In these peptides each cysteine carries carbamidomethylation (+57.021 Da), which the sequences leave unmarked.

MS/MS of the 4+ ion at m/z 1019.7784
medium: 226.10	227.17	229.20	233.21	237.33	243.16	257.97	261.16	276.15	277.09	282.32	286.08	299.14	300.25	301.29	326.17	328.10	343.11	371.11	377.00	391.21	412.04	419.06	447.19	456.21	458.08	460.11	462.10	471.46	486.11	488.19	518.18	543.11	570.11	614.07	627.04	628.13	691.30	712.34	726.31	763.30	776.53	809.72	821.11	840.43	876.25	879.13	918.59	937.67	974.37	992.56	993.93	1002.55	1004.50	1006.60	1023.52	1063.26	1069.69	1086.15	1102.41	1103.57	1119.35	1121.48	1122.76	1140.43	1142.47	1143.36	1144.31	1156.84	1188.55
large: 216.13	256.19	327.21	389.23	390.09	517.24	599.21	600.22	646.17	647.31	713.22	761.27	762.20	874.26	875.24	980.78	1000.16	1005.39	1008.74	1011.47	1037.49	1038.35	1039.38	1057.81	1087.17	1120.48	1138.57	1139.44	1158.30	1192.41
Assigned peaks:
| m/z | ion |
|---|---|
| 276.15 | y2 |
| 389.23 | y3 |
| 517.24 | y5 |
| 761.27 | y7 |
| 1037.49 | y9 |
| 1138.57 | y10 |
| 256.19 | b3 |
| 327.21 | b4 |
| 1102.41 | b10 |
| 879.13 | b15++ or y23+++ |
Leading candidate: AIAAYTPREELPEEWKLDGLVDLINTTYLDEGALEK
Conf.: highly likely
Mods: none
Theoretical neutral mass: 4075.0678 Da
Mass error: +4.1 ppm
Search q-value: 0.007
Residues the ladder does not order: A1-A3, Y5-E10, L11-T26, Y28-L29, D30-E31, G32-A33, E35-K36

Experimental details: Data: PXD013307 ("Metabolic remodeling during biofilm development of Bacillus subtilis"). Material from Bacillus subtilis subsp. subtilis NCIB 3610 = ATCC 6051 = DSM 10 was analysed. Conditions of this sample: strain: NCIB 3610; material: pellicle biofilm cells; time: 32 h. For digestion, trypsin was used. The peptide ions were fragmented by HCD. Low-resolution MS/MS; allow 0.5 m/z on fragment masses.